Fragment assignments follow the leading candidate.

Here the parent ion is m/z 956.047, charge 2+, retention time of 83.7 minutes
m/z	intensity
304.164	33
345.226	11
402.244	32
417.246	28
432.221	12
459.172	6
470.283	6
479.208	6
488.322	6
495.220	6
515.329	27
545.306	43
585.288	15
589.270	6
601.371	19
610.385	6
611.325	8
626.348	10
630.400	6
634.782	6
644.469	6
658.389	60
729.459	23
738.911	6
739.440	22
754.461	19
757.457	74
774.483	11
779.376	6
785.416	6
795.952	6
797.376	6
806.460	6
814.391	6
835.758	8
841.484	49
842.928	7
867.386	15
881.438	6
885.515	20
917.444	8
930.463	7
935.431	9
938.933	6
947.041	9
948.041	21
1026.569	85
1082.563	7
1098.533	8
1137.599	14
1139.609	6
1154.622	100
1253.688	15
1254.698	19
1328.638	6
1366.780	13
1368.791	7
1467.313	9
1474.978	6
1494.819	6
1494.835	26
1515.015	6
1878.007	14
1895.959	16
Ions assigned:
* 345.226 = y3 +GLR
* 402.244 = y4 +G
* 515.329 = y5 +L
* 754.461 = y8 +PAA
* 841.484 = y9 +S
* 1026.569 = y11 +AN
* 1154.622 = y12 +Q
* 1253.688 = y13 +V
* 1366.780 = y14 +L
* 1494.835 = y15 +Q
* 304.164 = b3 +GVF
* 417.246 = b4 +I
* 545.306 = b5 +Q
* 658.389 = b6 +L
* 757.457 = b7 +V
* 885.515 = b8 +Q
* 1137.599 = y12-NH3
* 738.911 = y15-H2O++
* 795.952 = y16-NH3++
* 739.440 = b7-H2O
* 1139.609 = b11-H2O
* 729.459 = a7
* 947.041 = precursor-H2O++
* 1254.698 = y13 iso1
Candidate: GVFIQLVQANSPAALGGLR 0.99
Elemental formula: C86H143N25O24 | Bonds covered: 11 of 18 | Measured neutral mass: 1910.079 Da

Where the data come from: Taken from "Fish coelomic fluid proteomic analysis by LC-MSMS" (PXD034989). The digesting enzyme was trypsin. MS used: timsTOF Pro.